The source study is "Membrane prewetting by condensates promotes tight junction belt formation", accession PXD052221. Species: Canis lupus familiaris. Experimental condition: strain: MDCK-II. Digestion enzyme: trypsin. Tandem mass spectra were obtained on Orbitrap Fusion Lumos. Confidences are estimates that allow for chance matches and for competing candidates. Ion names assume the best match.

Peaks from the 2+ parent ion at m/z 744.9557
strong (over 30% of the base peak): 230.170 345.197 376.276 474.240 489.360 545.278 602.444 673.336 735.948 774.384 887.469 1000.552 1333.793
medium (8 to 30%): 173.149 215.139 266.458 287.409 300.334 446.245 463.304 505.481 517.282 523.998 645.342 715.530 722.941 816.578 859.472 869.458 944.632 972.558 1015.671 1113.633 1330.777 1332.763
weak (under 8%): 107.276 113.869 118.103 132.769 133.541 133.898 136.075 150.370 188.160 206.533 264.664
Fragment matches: 376.276 y1; 489.360 y2; 602.444 y3; 715.530 y4; 816.578 y5; 944.632 y6; 1015.671 y7; 345.197 b1; 474.240 b2; 545.278 b3; 673.336 b4; 774.384 b5; 887.469 b6; 1000.552 b7; 1113.633 b8; 869.458 b6-H2O; 446.245 a2; 517.282 a3; 645.342 a4; 859.472 a6; 972.558 a7; 735.948 precursor-H2O^2; 215.139 internal TL; 230.170 cleaved tag
Putative IDs: {"(+229.16)-DEAQTLILK(+229.16)": 0.99}
Modified residues: a TMT 6/10/11-plex tag on the N-terminus and a TMT 6/10/11-plex tag on K9; Molecular formula: C61[13C]8H119N13[15N]2O20; Mass error: +0.2 ppm; Order taken from the database: none